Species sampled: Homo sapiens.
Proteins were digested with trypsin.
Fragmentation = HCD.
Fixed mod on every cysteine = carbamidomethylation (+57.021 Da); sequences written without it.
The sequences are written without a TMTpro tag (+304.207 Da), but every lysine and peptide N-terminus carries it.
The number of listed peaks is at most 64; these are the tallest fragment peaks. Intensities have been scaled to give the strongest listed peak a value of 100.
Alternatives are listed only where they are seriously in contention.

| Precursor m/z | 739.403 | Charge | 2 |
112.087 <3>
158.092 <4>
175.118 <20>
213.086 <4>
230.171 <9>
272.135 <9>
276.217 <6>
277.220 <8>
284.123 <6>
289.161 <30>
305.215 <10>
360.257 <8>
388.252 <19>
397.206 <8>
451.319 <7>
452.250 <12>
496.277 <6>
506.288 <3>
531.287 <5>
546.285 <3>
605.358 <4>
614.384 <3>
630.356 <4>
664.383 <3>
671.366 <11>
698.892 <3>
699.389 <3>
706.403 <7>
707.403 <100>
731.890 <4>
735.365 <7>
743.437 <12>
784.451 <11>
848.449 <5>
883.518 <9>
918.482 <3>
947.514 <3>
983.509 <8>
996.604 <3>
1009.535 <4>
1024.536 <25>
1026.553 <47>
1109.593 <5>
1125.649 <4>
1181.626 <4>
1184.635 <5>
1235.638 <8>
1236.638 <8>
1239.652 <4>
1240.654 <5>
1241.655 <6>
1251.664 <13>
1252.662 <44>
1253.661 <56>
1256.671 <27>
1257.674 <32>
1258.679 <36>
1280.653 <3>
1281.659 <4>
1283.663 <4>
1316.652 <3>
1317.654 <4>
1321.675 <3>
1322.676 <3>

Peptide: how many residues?
The peptide has 10 residues.

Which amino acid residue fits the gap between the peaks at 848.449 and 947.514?
The gap comes to 99.065. The residue that fits is valine (V), residue mass 99.068.

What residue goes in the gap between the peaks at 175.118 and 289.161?
That is a gap of 114.043, so it matches asparagine (N) (residue mass 114.043).

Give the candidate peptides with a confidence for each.
M(+15.99)PGELVLENR
Estimated probability: 99%
Also possible: n/a

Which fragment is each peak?
prec-CH4SO++ (707.403); y(9) (1026.553); y(2) (289.161); y(1) (175.118); y(6) (743.437); b(1) (452.250); b(4)-CH4SO (671.366); b(5)-CH4SO (784.451); cleaved tag (305.215); y(2)-NH3 (272.135); b(6)-CH4SO (883.518); internal PGEL (397.206); b(4) (735.365); internal PGELV (496.277); internal PGE (284.123); y(4) (531.287); b(5) (848.449); y(9)-NH3 (1009.535); y(5) (630.356); b(8)-CH4SO (1125.649); y(1)-NH3 (158.092); b(7)-CH4SO (996.604); b(6) (947.514); Imm-R-NH3 (112.087)